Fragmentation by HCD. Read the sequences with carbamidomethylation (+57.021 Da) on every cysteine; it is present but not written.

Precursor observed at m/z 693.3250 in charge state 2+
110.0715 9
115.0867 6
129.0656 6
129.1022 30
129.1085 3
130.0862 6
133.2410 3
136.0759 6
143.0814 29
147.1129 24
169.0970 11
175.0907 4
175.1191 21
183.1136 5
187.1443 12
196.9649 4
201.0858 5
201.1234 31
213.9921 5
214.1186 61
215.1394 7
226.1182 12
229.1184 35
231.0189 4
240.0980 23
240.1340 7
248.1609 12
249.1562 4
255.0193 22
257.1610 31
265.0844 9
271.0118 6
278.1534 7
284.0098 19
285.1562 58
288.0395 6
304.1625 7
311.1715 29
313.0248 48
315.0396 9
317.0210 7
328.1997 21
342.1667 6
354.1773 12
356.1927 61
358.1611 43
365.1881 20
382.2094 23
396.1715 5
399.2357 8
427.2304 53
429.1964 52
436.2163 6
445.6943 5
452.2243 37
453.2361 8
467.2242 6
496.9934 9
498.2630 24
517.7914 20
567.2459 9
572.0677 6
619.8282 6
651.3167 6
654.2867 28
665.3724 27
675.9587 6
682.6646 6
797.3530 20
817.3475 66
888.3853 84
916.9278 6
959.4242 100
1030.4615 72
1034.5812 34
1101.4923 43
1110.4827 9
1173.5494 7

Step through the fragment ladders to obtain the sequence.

The precursor appears at m/z 693.3250 with charge 2+; its neutral mass is 1384.635 Da.

y ladder from the C-terminus, baseline water + proton = 19.018:
y1 175.1191: +156.1013 = R
y? 452.2243: +277.1052 = a mass that would fit N + Y
y? 567.2459: +115.0216 = D
y? 654.2867: +87.0408 = S
y? 817.3475: +163.0608 = Y
y? 888.3853: +71.0378 = A
y? 959.4242: +71.0389 = A
y? 1030.4615: +71.0373 = A
y? 1101.4923: +71.0308 = A
Last y -> MH+ (whole peptide): 284.15 = a mass that would fit Q + R

The b ladder begins at 1.007 (a proton) and is read from the N-terminus:
b2 143.0814: +142.0741 = possibly A + A
b3 214.1186: +71.0372 = A
b4 285.1562: +71.0376 = A
b5 356.1927: +71.0365 = A
b6 427.2304: +71.0377 = A
b7 498.2630: +71.0326 = A

Putting the steps together: {142.0741}AAAAAAYSD{277.1052}R. This is not a full sequence.

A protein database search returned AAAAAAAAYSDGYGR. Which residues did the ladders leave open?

The gap of 142.0741 is AA, calculated 142.074.
The gap of 277.1052 is GYG, calculated 277.106.
Whole peptide: calculated 1384.637 Da, measured 1384.635.

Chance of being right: 0.99
Peak annotations: {"a2": 115.0867, "immonium Y": 136.0759, "b2": 143.0814, "y1": 175.1191, "b3": 214.1186, "a4": 257.1610, "b4": 285.1562, "a5": 328.1997, "b5": 356.1927, "a6": 399.2357, "b6": 427.2304, "y4": 452.2243, "b7": 498.2630, "y5": 567.2459, "y6": 654.2867, "y7": 817.3475, "y8": 888.3853, "y9": 959.4242, "y10": 1030.4615, "y11": 1101.4923}